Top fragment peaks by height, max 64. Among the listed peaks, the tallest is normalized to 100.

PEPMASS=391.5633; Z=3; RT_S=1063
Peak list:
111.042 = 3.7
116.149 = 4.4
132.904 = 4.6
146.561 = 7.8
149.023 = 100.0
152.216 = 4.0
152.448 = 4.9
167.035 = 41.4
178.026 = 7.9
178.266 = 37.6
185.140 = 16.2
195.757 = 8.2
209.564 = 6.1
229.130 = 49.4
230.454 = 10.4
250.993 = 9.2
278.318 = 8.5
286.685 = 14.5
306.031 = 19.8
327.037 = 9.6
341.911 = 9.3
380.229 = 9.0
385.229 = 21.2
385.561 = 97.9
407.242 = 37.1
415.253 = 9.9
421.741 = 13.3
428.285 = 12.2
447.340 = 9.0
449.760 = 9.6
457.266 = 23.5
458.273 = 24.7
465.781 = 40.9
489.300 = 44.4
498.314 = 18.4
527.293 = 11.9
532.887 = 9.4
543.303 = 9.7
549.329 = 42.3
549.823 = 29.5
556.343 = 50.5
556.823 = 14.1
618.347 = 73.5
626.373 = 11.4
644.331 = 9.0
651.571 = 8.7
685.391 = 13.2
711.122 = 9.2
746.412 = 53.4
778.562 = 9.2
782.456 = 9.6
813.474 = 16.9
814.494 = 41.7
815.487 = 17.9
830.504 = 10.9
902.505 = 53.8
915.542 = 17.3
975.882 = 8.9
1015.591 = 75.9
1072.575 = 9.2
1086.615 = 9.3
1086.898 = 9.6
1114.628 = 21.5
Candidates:
#1 EITKEQRLR, very high, 99%
Elemental formula: C49H89N17O16 | Calculated mass: 1171.6673 Da | Precursor error: +0.6 ppm | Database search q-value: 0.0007 | From protein: DISP complex protein LRCH3 (LRCH3, Q96II8) | Order not shown by the fragments: E1-I2
Assigned peaks:
y4^2+: 286.685
parent-18^3+: 385.561
z6^2+: 407.242
y6^2+: 415.253
z3: 428.285
y7-17^2+: 457.266
y7^2+: 465.781
c4: 489.300
internal EQRL: 527.293
z4: 556.343
c5: 618.347
z5: 685.391
c6: 746.412
z6: 813.474
z6+1: 814.494
c7: 902.505
z7+1: 915.542
c8: 1015.591

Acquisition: Sample: Homo sapiens. Recorded for this sample: clinical group: acute myeloid leukemia; extract: HLA-bound peptides (immunoprecipitation). No protease digestion was performed before the peptides were measured. Spectra were acquired by EThcD fragmentation.